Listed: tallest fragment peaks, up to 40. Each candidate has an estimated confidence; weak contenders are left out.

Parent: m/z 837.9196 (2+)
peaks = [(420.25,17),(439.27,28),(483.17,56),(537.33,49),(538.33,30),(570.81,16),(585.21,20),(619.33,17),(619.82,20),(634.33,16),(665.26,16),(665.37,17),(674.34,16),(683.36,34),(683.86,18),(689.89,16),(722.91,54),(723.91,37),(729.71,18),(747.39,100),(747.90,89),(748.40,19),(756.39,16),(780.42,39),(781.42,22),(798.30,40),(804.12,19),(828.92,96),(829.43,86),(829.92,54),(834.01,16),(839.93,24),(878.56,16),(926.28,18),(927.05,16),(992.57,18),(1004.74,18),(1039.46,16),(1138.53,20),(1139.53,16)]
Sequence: DDHDTVDKIVVQKY 0.99
Modifications: none
Formula: C73H115N19O26
Theoretical neutral mass: 1673.8261 Da
Precursor error: -0.8 ppm
Explained intensity: 51%
Cleavages seen: 9 of 13
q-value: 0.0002
Source protein: Heterogeneous nuclear ribonucleoprotein A3 (HNRNPA3, P51991)
Location: 175-188
Species: Homo sapiens
Order not shown by the fragments: H3-D4, T5-V6, V11-K13
Ion assignments: y4 (537.33), y7^2 (439.27), y8 (992.57), y12^2 (722.91), y13^2 (780.42), b4 (483.17), b6 (683.36), b7 (798.30), b8 (926.28), b9 (1039.46), b10 (1138.53), b13^2 (747.39), y3-H2O (420.25), b6-H2O (665.37), y5-NH3 or b11^2 (619.33), parent-H2O^2 (828.92), b10 isotope (1139.53)

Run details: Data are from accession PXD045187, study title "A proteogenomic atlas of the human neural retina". Material from Homo sapiens was analysed. Experimental condition: material: neural retina; clinical group: healthy (no visual impairment). The peptides come from proteins digested with chymotrypsin. Acquisition was done on timsTOF Pro 2. MS2 resolution: low (0.5 m/z tolerance).